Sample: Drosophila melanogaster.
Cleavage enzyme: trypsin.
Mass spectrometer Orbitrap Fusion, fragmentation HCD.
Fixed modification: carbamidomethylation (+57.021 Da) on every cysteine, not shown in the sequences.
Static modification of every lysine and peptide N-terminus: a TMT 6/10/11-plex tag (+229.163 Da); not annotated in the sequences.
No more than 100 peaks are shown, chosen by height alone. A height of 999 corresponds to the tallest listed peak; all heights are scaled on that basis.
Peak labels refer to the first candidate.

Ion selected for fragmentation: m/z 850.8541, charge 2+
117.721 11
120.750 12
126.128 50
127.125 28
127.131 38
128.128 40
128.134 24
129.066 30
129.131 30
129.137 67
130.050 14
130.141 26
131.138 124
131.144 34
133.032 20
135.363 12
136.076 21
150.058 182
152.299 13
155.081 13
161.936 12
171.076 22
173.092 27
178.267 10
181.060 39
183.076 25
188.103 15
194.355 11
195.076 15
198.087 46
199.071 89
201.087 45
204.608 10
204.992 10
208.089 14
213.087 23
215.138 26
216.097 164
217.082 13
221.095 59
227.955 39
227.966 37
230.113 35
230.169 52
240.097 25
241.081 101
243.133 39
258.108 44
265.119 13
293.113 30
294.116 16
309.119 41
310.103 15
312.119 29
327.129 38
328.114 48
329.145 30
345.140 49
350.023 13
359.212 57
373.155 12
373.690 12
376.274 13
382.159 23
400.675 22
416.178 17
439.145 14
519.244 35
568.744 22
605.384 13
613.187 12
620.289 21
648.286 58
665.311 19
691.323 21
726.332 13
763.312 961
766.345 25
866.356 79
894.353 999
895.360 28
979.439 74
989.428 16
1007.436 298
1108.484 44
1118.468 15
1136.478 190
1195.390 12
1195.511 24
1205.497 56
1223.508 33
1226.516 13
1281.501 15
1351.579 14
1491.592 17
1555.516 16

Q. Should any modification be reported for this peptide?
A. No, none.

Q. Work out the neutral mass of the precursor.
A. 1699.694 Da, found by subtracting 1.00728 from the m/z and multiplying the difference by 2.

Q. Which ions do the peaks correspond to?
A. 894.353 b5 | 763.312 b4 | 1007.436 b6 | 1136.478 b7 | 150.058 y1 | 216.097 internal SQ | 131.138 reporter ion | 199.071 internal ES-H2O | 866.356 a5 | 979.439 a6 | 129.137 reporter ion | 221.095 y2 | 648.286 b3 | 359.212 b1 | 1205.497 b8-H2O | 230.169 whole tag | 126.128 reporter ion | 345.140 internal ESQ | 198.087 internal SQ-H2O | 201.087 internal EA | 1108.484 a7 | 258.108 internal QE | 128.128 reporter ion | 243.133 internal IE | 327.129 internal ESQ-H2O | 127.131 reporter ion | 519.244 b2 | 230.113 internal QE-CO | 131.144 reporter ion | 1223.508 b8 | 329.145 internal QEA | 129.131 reporter ion | 127.125 reporter ion | 895.360 b5 iso1 | 173.092 internal EA-CO | 215.138 internal IE-CO | 130.141 reporter ion | 183.076 internal EA-H2O | 240.097 internal QE-H2O | 1195.511 a8 | 128.134 reporter ion | 620.289 a3 | 416.178 internal SQEA | 989.428 b6-H2O | 1118.468 b7-H2O | 188.103 internal SQ-CO | 1351.579 b9 | 217.082 internal ES

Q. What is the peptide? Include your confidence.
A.
- ECEDMIESQEAM (confidence 99%)

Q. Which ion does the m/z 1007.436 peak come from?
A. The signal at m/z 1007.436 is annotated b6: the first 6 residues (ECEDMI), charge 1+.

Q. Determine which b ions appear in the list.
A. b1, b2, b3, b4, b5, b6, b7, b8 and b9.

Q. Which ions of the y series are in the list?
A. y1 and y2.

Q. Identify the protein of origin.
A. Myosin heavy chain, non-muscle (zip, Q99323), residues 1990 to 2001; it is shared, with other genes numbering 1.